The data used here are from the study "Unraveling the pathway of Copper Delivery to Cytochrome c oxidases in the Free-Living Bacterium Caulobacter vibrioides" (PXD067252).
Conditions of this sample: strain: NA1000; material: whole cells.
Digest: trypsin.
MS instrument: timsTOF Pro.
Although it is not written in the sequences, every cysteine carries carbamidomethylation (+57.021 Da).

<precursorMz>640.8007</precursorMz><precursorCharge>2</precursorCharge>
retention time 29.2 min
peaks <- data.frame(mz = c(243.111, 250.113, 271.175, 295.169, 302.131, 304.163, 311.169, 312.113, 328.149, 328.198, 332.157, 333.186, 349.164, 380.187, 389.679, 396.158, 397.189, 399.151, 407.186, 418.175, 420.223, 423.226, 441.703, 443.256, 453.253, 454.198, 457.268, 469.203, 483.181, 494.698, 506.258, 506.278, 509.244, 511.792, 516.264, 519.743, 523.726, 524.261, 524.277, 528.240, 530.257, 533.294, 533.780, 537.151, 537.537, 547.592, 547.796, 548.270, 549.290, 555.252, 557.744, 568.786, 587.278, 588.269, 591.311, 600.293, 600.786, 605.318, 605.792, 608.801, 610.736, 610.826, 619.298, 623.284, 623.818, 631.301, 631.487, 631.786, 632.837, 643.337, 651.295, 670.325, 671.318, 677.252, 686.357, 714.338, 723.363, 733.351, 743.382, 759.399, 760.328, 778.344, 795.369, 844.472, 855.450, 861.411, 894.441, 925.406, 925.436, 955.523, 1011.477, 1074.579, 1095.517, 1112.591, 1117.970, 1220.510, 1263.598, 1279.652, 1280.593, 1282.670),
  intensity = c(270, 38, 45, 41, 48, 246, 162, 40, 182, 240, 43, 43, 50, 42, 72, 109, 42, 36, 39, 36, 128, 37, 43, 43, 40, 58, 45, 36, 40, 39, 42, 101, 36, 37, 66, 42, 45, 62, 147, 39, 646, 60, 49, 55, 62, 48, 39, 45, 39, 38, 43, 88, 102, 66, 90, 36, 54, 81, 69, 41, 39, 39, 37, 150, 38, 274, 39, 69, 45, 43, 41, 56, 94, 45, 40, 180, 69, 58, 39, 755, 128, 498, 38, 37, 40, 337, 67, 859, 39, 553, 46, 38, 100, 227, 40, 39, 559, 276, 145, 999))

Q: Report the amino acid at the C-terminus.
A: The residue is arginine (R).

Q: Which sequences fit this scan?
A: ANGLFM[+15.9949]TPEER, probability 0.99

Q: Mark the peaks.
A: 925.41 is y7, 530.26 is y4, 778.34 is y6, 861.41 is y7-CH4SO, 631.30 is y5, 243.11 is b3, 304.16 is y2, 328.15 is internal TPE, 1280.59 is prec, 760.33 is y6-H2O, 396.16 is internal FM[+15.9949]T, 1095.52 is y9, 389.68 is y6²⁺, 631.79 is prec-H2O²⁺, 516.26 is y9-CH4SO²⁺, 454.20 is y7-H2O²⁺, 548.27 is y9²⁺, 519.74 is y8²⁺, 608.80 is prec-CH4SO²⁺, 509.24 is internal LFM[+15.9949]T

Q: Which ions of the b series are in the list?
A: b3.

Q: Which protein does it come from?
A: Glucans biosynthesis glucosyltransferase H (opgH, B8GX72), residues 615 to 625.